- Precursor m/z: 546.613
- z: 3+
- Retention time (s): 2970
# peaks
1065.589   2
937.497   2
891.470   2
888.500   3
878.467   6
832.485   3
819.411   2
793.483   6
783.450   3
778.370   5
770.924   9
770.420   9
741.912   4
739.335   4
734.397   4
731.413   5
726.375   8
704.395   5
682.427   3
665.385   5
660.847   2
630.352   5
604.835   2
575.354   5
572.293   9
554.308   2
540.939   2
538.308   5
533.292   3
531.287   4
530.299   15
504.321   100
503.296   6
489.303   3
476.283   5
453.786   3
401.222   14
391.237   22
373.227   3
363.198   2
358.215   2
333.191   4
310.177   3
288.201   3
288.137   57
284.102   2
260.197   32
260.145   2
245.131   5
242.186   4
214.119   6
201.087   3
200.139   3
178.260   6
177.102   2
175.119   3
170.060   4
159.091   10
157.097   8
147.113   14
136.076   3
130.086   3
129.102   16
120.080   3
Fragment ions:
175.119: y1
363.198: y3
476.283: y4
575.354: y5
704.395: y6
832.485: y7
554.308: y9 2+
604.835: y10 2+
726.375: y12 2+
660.847: y11-NH3 2+
284.102: b2-NH3
540.939: parent-NH3 3+
819.411: parent 2+
120.080: immonium F
159.091: immonium W
Call: WNETFQKEVLTSR
How sure: highly likely
Theoretical neutral mass: 1636.8209 Da | Cleavages seen: 9 of 12 | From protein: Epimerase family protein SDR39U1 (Sdr39u1, Q5M8N4) | Position in protein: 70-82 | Species: Mus musculus | Order not shown by the fragments: N2-E3, F5-Q6, T11-S12

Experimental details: Species: Mus musculus. The sample: material: kidney; time: adult; extract: 80S ribosome (monosome) proteins. Protease: trypsin. How were the spectra acquired? On Orbitrap Fusion Lumos, using HCD.